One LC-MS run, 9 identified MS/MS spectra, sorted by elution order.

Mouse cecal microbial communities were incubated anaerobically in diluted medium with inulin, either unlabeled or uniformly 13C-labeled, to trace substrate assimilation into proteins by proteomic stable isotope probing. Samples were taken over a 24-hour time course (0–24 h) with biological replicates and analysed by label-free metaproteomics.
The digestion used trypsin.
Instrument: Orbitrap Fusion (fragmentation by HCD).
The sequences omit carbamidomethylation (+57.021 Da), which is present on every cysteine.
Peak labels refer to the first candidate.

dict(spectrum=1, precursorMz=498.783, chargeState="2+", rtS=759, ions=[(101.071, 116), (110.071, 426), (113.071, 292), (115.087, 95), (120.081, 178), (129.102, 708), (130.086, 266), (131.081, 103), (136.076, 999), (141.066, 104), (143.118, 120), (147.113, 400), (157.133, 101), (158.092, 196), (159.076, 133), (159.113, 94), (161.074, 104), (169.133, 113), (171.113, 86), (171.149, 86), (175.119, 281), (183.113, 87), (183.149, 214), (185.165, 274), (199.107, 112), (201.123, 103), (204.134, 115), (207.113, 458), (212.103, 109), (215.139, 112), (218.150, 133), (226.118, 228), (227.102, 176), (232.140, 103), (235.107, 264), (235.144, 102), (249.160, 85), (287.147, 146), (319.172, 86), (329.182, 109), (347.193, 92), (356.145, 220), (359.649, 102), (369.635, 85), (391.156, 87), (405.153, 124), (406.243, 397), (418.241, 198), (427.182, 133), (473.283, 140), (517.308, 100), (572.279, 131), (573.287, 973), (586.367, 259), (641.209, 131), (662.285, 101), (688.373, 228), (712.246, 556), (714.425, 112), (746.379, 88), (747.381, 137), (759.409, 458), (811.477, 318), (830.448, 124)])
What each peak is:
101.071 → imm Q
158.092 → a2
175.119 → y1
406.243 → y7²⁺
473.283 → y4
586.367 → y5
714.425 → y6
811.477 → y7
Proposed sequence: NAPQIVAQR
Confidence: very likely
Intensity explained: 14%; Backbone bonds with an ion: 5 of 8; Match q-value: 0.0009

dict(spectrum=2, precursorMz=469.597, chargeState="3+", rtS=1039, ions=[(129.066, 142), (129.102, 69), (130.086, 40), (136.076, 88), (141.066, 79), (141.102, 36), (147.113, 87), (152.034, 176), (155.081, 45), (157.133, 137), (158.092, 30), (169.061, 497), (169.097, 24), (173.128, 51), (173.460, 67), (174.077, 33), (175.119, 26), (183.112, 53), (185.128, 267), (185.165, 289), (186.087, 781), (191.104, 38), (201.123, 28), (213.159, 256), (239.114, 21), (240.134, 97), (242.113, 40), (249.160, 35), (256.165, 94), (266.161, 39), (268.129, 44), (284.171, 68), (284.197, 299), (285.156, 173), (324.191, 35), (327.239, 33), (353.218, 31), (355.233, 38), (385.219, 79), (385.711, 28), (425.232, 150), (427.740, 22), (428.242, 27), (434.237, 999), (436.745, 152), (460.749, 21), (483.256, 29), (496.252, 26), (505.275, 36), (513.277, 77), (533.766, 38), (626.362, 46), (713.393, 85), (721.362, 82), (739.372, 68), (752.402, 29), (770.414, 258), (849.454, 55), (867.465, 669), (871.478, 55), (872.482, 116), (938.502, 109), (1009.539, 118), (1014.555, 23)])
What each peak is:
129.102 → y1-H2O
130.086 → y1-NH3
141.102 → AP-CO internal
147.113 → y1
155.081 → PG internal
157.133 → LA-CO internal
158.092 → a2
169.061 → b2-NH3
169.097 → AP internal
173.128 → SI-CO internal
183.112 → SI-H2O internal
185.128 → LA internal
185.165 → VL-CO internal
186.087 → b2
201.123 → SI internal
213.159 → VL internal
239.114 → TH internal
240.134 → AAP internal
242.113 → PGS internal
256.165 → LAA internal
266.161 → y2-H2O
268.129 → b3-NH3
284.171 → y2
284.197 → VLA internal
285.156 → b3
353.218 → LAAP internal
355.233 → VLAA internal
385.219 → y3
385.711 → y7²⁺
425.232 → y8-H2O²⁺
434.237 → y8²⁺
460.749 → y9-H2O²⁺
483.256 → PGSIQ internal
496.252 → y4-NH3
505.275 → y10²⁺
513.277 → y4
626.362 → y5
713.393 → y6
752.402 → y7-H2O
770.414 → y7
849.454 → y8-H2O
867.465 → y8
938.502 → y9
1009.539 → y10
Proposed sequence: GQVLAAPGSIQTHK
Confidence: near certain
Intensity explained: 83%; Backbone bonds with an ion: 12 of 13; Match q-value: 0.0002

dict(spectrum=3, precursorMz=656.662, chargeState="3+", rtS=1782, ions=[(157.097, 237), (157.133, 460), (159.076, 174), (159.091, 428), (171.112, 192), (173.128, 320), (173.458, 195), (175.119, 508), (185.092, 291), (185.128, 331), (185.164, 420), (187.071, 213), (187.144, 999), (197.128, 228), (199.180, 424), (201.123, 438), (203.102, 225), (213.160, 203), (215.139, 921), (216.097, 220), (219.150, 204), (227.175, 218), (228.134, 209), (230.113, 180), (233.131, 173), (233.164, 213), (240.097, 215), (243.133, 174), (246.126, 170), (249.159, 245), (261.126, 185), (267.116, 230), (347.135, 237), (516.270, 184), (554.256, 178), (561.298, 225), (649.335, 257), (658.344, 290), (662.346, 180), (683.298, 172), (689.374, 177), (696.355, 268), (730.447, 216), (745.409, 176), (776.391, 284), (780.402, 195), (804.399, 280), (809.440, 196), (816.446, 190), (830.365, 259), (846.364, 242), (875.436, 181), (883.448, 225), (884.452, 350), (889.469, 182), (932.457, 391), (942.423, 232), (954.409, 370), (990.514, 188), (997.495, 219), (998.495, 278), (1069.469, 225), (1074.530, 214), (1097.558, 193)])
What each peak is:
175.119 → y1
185.092 → b2-H2O
203.102 → b2
561.298 → y5
662.346 → y6
776.391 → y7
883.448 → y16²⁺
889.469 → y8
990.514 → y9
Proposed sequence: TTEQEGGKFTINTGDTIR
Confidence: very likely
Intensity explained: 13%; Backbone bonds with an ion: 7 of 17; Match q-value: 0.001

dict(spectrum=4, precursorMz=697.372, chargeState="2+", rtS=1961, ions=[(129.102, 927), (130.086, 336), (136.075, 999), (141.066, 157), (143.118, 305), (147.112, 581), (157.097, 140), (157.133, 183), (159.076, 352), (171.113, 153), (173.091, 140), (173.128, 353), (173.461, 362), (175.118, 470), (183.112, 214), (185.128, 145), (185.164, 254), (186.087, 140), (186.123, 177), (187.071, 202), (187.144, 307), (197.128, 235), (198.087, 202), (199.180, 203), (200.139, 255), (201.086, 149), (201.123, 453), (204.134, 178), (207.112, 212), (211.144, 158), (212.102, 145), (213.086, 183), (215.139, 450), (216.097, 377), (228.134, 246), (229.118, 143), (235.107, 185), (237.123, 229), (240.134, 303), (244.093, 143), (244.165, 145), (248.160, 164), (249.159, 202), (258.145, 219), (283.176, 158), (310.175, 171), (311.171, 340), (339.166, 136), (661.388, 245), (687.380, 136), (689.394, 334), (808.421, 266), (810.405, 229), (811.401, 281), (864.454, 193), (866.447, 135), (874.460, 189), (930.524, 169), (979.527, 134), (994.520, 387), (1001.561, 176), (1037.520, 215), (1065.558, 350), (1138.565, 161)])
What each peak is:
129.102 → y1-H2O
130.086 → y1-NH3
147.112 → y1
198.087 → b3-H2O
216.097 → b3
248.160 → y2
311.171 → b4-H2O
661.388 → y7
808.421 → y8
930.524 → y10-CH4SO
994.520 → y10
1001.561 → y11-CH4SO
1065.558 → y11
Proposed sequence: GASLASVM[Oxidation]GATLATK
Confidence: near certain
Intensity explained: 27%; Backbone bonds with an ion: 7 of 14; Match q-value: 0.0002

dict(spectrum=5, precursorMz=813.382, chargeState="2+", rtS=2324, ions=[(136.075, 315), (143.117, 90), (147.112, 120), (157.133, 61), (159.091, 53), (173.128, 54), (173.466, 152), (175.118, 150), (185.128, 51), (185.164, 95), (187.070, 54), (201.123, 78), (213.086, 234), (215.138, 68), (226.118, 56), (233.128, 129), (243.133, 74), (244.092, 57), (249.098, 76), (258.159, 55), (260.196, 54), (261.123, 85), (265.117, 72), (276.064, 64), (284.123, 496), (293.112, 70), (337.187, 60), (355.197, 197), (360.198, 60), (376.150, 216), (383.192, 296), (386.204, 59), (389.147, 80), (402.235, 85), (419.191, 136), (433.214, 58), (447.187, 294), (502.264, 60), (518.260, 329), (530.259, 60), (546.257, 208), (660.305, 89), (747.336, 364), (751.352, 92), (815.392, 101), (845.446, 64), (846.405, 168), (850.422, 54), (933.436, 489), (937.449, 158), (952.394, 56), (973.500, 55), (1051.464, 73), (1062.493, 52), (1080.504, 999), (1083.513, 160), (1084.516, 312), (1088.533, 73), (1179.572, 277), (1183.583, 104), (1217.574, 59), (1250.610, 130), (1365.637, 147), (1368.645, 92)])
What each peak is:
136.075 → imm Y
175.118 → y1
187.070 → DA internal
213.086 → PD internal
233.128 → a2
244.092 → EN internal
261.123 → b2
284.123 → PDA internal
360.198 → y3
376.150 → b3
383.192 → PDAV internal
419.191 → a4
447.187 → b4
518.260 → a5
530.259 → PDAVF internal
546.257 → b5
660.305 → y6
747.336 → y7
846.405 → y8
933.436 → y9
1062.493 → b10-H2O
1080.504 → b10
1179.572 → y11
1250.610 → y12
1365.637 → y13
Proposed sequence: YPDAVFSVSNGENAR
Confidence: near certain
Intensity explained: 63%; Backbone bonds with an ion: 11 of 14; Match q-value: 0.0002

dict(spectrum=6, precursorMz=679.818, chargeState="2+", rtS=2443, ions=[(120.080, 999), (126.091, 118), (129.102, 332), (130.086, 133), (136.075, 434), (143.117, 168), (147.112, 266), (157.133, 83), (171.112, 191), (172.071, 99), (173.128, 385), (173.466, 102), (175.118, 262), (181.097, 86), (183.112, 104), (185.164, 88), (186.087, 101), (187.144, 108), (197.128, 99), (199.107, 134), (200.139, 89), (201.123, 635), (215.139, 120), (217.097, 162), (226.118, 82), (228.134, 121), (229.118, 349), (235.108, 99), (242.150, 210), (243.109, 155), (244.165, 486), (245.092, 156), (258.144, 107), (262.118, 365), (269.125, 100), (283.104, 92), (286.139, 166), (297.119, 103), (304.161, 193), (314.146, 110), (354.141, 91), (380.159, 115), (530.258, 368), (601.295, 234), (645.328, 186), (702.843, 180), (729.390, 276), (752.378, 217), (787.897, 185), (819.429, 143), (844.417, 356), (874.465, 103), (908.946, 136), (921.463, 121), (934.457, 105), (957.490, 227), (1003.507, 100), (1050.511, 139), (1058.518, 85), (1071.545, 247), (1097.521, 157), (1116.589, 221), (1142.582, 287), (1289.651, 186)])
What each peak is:
120.080 → imm F
129.102 → y1-H2O
130.086 → y1-NH3
136.075 → imm Y
147.112 → y1
244.165 → y2
245.092 → b2-NH3
262.118 → b2
819.429 → y7
934.457 → y8
1097.521 → y9
Proposed sequence: FNYDSVM[Oxidation]EIPK
Confidence: near certain
Intensity explained: 28%; Backbone bonds with an ion: 5 of 10; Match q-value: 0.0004

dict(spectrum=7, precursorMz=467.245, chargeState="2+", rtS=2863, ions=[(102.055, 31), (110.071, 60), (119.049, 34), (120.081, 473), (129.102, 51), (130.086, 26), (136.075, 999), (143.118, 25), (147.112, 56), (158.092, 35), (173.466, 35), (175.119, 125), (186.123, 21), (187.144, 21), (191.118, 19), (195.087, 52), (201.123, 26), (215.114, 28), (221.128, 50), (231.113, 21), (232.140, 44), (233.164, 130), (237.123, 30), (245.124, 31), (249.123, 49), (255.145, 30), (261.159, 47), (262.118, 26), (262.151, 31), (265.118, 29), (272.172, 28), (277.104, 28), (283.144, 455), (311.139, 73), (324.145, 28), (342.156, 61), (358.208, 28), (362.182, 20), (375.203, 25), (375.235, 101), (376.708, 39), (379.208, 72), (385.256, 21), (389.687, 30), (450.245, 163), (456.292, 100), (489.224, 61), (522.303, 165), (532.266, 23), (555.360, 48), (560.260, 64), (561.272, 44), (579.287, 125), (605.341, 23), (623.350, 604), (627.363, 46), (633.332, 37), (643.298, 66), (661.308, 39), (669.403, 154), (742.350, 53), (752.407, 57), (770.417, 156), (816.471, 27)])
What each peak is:
120.081 → imm F
136.075 → imm Y
158.092 → y1-NH3
175.119 → y1
201.123 → LS internal
221.128 → FT-CO internal
231.113 → FT-H2O internal
233.164 → FL-CO internal
245.124 → y2-NH3
249.123 → FT internal
261.159 → FL internal
262.151 → y2
283.144 → a2
311.139 → b2
358.208 → y3-NH3
375.235 → y3
376.708 → y6-H2O²⁺
522.303 → y4
605.341 → y5-H2O
623.350 → y5
752.407 → y6-H2O
770.417 → y6
Proposed sequence: YFTFLSR
Confidence: near certain
Intensity explained: 65%; Backbone bonds with an ion: 6 of 6; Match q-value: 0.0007
Probable co-eluting peptide: HGFFATYEAFGR (3+), giving b2 195.087, y2 232.140, b3 342.156, y3 379.208, y4 450.245, b4 489.224, b5 560.260, y5 579.287, b6 661.308, y6 742.350

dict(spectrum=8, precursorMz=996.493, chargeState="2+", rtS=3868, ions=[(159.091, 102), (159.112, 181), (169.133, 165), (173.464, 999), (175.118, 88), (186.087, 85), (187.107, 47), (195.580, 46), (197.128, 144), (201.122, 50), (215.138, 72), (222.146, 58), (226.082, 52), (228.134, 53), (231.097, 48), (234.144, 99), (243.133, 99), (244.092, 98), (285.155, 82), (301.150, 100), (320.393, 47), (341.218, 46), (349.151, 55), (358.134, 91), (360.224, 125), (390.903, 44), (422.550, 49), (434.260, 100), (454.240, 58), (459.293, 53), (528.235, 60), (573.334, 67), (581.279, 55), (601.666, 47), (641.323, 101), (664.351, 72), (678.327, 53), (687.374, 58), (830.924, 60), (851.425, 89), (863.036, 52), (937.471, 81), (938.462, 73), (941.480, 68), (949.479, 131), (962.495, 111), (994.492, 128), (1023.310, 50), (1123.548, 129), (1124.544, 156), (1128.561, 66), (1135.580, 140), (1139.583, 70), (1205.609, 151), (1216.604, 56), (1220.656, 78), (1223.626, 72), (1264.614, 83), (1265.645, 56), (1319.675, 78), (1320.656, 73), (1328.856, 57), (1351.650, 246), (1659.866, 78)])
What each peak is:
234.144 → y2
285.155 → b3
434.260 → y4
528.235 → b5
641.323 → b6
664.351 → y6
949.479 → y9
1135.580 → y11
1264.614 → y12
1351.650 → y13
Proposed sequence: AVNENLSESVGDLTESLSK
Confidence: near certain
Intensity explained: 18%; Backbone bonds with an ion: 9 of 18; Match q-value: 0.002

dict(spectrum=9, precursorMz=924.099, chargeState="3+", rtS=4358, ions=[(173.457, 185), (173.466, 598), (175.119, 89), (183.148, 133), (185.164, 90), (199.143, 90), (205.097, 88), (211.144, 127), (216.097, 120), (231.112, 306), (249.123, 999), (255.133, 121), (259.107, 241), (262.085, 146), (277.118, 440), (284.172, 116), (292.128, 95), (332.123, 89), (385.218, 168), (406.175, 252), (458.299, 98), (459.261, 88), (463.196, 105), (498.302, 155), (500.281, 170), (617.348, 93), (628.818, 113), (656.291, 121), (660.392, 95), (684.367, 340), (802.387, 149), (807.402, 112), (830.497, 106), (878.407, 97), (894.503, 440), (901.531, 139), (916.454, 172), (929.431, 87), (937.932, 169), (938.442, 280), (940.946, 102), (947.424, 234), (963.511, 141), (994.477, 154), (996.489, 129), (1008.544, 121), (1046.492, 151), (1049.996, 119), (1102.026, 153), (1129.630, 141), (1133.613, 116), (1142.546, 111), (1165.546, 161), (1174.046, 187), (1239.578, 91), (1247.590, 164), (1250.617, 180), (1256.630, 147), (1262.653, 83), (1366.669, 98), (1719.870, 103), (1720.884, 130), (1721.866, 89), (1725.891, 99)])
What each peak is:
183.148 → PL-CO internal
205.097 → FG internal
211.144 → PL internal
216.097 → SQ internal
249.123 → a2
259.107 → b2-H2O
277.118 → b2
284.172 → y2
292.128 → FGS internal
385.218 → y3
406.175 → b3-H2O
463.196 → b4-H2O
498.302 → y4
684.367 → y6
878.407 → b8-H2O
894.503 → y8
929.431 → y16-NH3²⁺
937.932 → y16²⁺
938.442 → y16²⁺ isotope
994.477 → y17²⁺
1008.544 → y9
1049.996 → y18-NH3²⁺
1102.026 → y19²⁺
1165.546 → y21-NH3²⁺
1174.046 → y21²⁺
1247.590 → y22²⁺
Proposed sequence: EFFGSSQLSQFM[Oxidation]DQNNPLGELTHK
Confidence: very likely
Intensity explained: 51%; Backbone bonds with an ion: 11 of 23; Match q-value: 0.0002